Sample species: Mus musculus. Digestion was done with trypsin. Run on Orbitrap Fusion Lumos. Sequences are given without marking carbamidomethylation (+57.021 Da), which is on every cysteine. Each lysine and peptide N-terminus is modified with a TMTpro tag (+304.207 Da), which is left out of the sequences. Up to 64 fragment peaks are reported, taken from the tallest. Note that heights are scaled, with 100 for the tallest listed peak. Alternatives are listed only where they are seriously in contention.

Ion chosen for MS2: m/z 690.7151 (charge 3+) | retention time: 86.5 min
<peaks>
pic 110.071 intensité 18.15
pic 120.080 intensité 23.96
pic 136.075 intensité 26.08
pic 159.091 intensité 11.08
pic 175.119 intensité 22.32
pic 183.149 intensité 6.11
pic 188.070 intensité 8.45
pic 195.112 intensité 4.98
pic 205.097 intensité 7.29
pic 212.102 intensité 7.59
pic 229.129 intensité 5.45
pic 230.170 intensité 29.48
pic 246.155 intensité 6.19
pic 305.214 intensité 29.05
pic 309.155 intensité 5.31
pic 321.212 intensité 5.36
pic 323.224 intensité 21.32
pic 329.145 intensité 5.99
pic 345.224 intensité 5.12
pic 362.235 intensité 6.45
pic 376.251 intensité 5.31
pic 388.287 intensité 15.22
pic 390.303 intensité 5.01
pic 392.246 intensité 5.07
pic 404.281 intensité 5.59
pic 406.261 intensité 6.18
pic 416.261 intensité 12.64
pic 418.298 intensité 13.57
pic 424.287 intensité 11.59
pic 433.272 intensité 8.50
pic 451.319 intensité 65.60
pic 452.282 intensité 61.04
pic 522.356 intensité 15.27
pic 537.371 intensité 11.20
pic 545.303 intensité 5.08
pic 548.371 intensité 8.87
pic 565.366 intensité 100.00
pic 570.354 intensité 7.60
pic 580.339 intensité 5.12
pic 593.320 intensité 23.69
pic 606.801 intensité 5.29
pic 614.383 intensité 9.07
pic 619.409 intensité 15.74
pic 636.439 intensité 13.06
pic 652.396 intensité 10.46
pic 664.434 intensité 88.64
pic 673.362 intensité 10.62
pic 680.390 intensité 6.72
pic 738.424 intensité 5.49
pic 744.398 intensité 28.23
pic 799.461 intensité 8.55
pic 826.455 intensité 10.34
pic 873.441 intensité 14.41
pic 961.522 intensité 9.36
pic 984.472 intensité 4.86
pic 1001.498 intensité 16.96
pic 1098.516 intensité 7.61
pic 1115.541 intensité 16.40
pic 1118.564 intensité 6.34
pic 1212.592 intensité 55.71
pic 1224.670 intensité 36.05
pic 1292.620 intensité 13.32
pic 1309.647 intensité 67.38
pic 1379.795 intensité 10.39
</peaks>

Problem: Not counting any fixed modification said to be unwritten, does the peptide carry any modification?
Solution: No.

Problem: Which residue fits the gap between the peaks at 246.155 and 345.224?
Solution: The residue matching the gap of 99.069 is valine (V), residue mass 99.068.

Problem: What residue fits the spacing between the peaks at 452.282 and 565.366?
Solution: The separation is 113.084, consistent with leucine or isoleucine (L/I) at residue mass 113.084.

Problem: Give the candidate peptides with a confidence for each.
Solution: FLVPPPNQEAQEAVAR
Confidence in the match: near certain, 99%

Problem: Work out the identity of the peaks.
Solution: {"y1": 175.119, "y2": 246.155, "y3": 345.224, "y4": 416.261, "y5": 545.303, "y6": 673.362, "y7": 744.398, "y8": 873.441, "y9": 1001.498, "y10": 1115.541, "y11": 1212.592, "y11^2": 606.801, "y12": 1309.647, "b1": 452.282, "b2": 565.366, "b3": 664.434, "y2-NH3": 229.129, "y9-NH3": 984.472, "y10-NH3": 1098.516, "y12-NH3": 1292.620, "a1": 424.287, "a2": 537.371, "a3": 636.439, "PP internal": 195.112, "PN internal": 212.102, "PPN internal": 309.155, "QEA internal": 329.145, "F immonium": 120.080, "tag ion": 305.214}

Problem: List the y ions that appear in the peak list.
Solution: y1, y2, y3, y4, y5, y6, y7, y8, y9, y10, y11 and y12.

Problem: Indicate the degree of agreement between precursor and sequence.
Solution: Calculation gives m/z 690.7150, hence an error of +0.2 ppm.

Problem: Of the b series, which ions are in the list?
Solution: b1, b2 and b3.